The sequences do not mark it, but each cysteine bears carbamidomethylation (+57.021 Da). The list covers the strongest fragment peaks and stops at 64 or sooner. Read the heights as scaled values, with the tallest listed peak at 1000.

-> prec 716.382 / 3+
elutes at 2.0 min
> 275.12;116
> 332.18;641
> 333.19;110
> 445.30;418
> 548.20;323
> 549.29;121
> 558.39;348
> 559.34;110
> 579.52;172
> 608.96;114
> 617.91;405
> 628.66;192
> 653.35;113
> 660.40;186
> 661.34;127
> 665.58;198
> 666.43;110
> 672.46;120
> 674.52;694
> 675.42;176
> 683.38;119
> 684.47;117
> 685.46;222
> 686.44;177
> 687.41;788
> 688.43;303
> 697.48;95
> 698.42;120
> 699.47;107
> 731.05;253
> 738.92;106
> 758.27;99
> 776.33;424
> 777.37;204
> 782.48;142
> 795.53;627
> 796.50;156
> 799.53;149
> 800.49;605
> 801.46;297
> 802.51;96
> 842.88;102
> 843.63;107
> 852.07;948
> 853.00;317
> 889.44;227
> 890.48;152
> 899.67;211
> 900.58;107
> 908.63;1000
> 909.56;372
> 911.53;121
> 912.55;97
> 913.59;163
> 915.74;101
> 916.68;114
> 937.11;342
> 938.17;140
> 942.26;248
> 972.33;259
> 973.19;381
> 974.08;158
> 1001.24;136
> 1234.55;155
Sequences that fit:
1. TYDIYHGALAELIQ(+0.98)LLGAGK [0.98]
Theoretical neutral mass: 2146.1310 Da
Precursor neutral mass: 2146.124 Da
Order not fixed by the main ion series: T1-Y2, D3-E11, A18-G19
Interpreted peaks:
> 275.12;116 <y3>
> 332.18;641 <y4>
> 333.19;110 <?>
> 445.30;418 <y5>
> 548.20;323 <?>
> 549.29;121 <?>
> 558.39;348 <y6>
> 559.34;110 <y6 isotope>
> 579.52;172 <?>
> 608.96;114 <b11-H2O++>
> 617.91;405 <b11++>
> 628.66;192 <y18+++>
> 653.35;113 <?>
> 660.40;186 <?>
> 661.34;127 <?>
> 665.58;198 <?>
> 666.43;110 <?>
> 672.46;120 <?>
> 674.52;694 <b12++>
> 675.42;176 <?>
> 683.38;119 <?>
> 684.47;117 <?>
> 685.46;222 <?>
> 686.44;177 <?>
> 687.41;788 <y7>
> 688.43;303 <y7 isotope>
> 697.48;95 <?>
> 698.42;120 <?>
> 699.47;107 <?>
> 731.05;253 <b13++>
> 738.92;106 <?>
> 758.27;99 <?>
> 776.33;424 <?>
> 777.37;204 <?>
> 782.48;142 <y8-H2O>
> 795.53;627 <b14++>
> 796.50;156 <?>
> 799.53;149 <?>
> 800.49;605 <y8>
> 801.46;297 <y8 isotope>
> 802.51;96 <?>
> 842.88;102 <?>
> 843.63;107 <?>
> 852.07;948 <b15++>
> 853.00;317 <?>
> 889.44;227 <?>
> 890.48;152 <?>
> 899.67;211 <b16-H2O++>
> 900.58;107 <?>
> 908.63;1000 <b16++>
> 909.56;372 <?>
> 911.53;121 <?>
> 912.55;97 <?>
> 913.59;163 <y9>
> 915.74;101 <?>
> 916.68;114 <?>
> 937.11;342 <b17++>
> 938.17;140 <?>
> 942.26;248 <y18++>
> 972.33;259 <?>
> 973.19;381 <?>
> 974.08;158 <?>
> 1001.24;136 <b19++>
> 1234.55;155 <b11>

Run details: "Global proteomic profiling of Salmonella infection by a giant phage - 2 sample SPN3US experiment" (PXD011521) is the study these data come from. Proteins were digested with trypsin. Spectra from LTQ Orbitrap Velos. Expect fragment mass errors of up to 0.5 m/z.